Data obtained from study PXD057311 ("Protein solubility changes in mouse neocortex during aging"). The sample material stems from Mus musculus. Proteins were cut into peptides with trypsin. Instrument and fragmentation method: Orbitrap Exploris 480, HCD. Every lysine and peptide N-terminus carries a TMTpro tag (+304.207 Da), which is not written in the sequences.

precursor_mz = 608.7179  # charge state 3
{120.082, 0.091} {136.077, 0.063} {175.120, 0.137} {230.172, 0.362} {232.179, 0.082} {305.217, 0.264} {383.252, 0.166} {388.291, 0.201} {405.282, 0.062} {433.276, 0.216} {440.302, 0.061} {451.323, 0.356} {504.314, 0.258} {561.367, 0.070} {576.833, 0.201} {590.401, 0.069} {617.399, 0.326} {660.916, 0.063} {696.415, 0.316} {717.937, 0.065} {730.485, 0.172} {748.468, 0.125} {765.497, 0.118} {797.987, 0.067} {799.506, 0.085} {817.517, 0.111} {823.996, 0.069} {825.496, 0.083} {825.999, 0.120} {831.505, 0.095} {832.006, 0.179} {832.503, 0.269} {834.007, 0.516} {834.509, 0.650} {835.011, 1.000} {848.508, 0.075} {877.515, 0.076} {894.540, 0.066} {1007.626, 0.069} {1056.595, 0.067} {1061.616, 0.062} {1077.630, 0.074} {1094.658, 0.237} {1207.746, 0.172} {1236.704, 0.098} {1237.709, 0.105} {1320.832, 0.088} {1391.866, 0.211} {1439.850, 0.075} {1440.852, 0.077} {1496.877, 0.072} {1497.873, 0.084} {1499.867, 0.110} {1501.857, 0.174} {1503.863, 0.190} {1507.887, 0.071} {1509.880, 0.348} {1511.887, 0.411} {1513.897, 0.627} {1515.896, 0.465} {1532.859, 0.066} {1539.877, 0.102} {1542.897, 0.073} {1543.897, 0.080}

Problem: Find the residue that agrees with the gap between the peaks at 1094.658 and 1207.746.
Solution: For a gap of 113.088, the match is leucine or isoleucine (L/I), with residue mass 113.084.

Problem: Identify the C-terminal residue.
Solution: K (lysine).

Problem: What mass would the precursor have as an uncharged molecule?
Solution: With 1.00728 as the proton mass, (m/z − 1.00728) × 3 = 1823.132 Da.

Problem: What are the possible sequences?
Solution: QALLSLEGTRK (very high, 99%)

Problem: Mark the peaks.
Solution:
ion	m/z
y1	451.323
b3	617.399
cleaved tag	305.217
b2	504.314
y7	1094.658
b1	433.276
y10	1391.866
y8	1207.746
b4	730.485
y4 2+	383.252
y4-NH3	748.468
y4	765.497
b5	817.517
y9	1320.832
b5-H2O	799.506
y5-NH3	877.515
y7-NH3	1077.630
y2-NH3	590.401
y6	1007.626
y5	894.540
y9 2+	660.916
a1	405.282

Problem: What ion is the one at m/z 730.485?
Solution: For m/z 730.485, the assignment is b4: the first 4 residues (QALL), charge 1+.

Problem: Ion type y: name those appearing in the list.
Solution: y1, y4, y5, y6, y7, y8, y9 and y10.